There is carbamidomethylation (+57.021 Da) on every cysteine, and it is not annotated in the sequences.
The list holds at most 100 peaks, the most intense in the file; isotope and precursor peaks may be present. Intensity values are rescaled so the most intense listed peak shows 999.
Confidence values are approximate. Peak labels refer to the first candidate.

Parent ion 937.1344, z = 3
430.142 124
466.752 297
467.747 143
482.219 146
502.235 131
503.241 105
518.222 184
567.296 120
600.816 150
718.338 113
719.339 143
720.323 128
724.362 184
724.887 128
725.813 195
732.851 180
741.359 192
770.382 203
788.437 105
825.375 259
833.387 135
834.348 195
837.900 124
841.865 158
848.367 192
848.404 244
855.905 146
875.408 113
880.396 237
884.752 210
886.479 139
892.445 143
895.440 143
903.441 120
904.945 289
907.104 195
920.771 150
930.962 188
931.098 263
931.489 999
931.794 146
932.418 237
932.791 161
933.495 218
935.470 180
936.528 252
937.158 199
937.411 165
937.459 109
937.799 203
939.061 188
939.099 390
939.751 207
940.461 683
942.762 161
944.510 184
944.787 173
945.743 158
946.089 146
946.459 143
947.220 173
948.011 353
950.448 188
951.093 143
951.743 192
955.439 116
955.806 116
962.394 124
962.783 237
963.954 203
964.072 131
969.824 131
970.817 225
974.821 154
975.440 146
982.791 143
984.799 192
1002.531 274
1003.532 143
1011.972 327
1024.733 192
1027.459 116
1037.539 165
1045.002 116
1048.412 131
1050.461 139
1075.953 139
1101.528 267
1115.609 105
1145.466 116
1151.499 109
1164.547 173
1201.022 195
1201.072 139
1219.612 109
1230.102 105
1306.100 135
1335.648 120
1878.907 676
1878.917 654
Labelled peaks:
931.49,y8
1002.53,y9 +A
1115.61,y10 +L
903.44,y16²⁺
718.34,b7
600.82,b12²⁺
1878.92,b18
1037.54,y19-H2O²⁺
724.36,b14-NH3²⁺
895.44,b17-H2O²⁺
930.96,b18-H2O²⁺
1003.53,y9 13C
Assignment: TDAMSLVTGKPVYTDDLAPSDCLIVK
Assignment confidence: tentative

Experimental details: Digest: trypsin.